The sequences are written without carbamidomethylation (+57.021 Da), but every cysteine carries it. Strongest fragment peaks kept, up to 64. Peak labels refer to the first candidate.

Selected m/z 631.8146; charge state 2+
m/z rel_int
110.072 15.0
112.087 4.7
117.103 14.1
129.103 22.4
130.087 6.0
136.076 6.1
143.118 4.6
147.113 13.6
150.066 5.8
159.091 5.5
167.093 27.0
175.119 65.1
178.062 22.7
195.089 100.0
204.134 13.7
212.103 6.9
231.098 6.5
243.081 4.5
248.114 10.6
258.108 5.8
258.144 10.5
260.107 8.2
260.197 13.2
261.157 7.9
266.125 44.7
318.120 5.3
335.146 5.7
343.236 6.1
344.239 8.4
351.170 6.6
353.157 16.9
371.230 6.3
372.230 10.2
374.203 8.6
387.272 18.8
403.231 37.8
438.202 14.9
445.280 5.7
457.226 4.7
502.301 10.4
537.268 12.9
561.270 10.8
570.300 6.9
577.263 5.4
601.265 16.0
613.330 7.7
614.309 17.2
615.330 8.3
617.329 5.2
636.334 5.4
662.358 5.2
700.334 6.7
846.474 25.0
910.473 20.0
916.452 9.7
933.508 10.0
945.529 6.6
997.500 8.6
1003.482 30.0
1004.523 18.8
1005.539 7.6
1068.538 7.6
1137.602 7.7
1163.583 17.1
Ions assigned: 110.072 (H immonium), 129.103 (y(1)-H2O), 130.087 (y(1)-NH3), 136.076 (Y immonium), 147.113 (y(1)), 167.093 (a(2)), 195.089 (b(2)), 204.134 (y(2)), 248.114 (b(3)-H2O), 266.125 (b(3)), 335.146 (b(4)-H2O), 351.170 (y(3)), 353.157 (b(4)), 374.203 (y(4)-CH4SO), 438.202 (y(4)), 537.268 (y(5)-CH4SO), 601.265 (y(5)), 636.334 (y(6)-CH4SO), 662.358 (b(7)), 700.334 (y(6)), 846.474 (y(8)-CH4SO), 910.473 (y(8)), 933.508 (y(9)-CH4SO), 997.500 (y(9)), 1068.538 (y(10))
Leading candidate: GHASPLVYSM(ox)GK
Probability: 0.99
Elemental formula: C55H87N15O17S; Calculated mass: 1261.6125 Da; Precursor mass error: +1.7 ppm; Share of listed intensity explained: 48%; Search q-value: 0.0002; Protein: Transketolase 2 (tktB, A0ABY3YVY9); Residues: 78-89; Species: Streptomyces rimosus; Neutral mass: 1261.615 Da

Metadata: Sample from Streptomyces rimosus subsp. rimosus. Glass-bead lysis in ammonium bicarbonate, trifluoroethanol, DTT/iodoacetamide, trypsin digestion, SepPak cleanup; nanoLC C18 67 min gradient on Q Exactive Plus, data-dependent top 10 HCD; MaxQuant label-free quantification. Sample details: material: cells. Proteolysis: trypsin. The peak lists were processed by MaxQuant, which moves fragments of known charge to their 1+ m/z.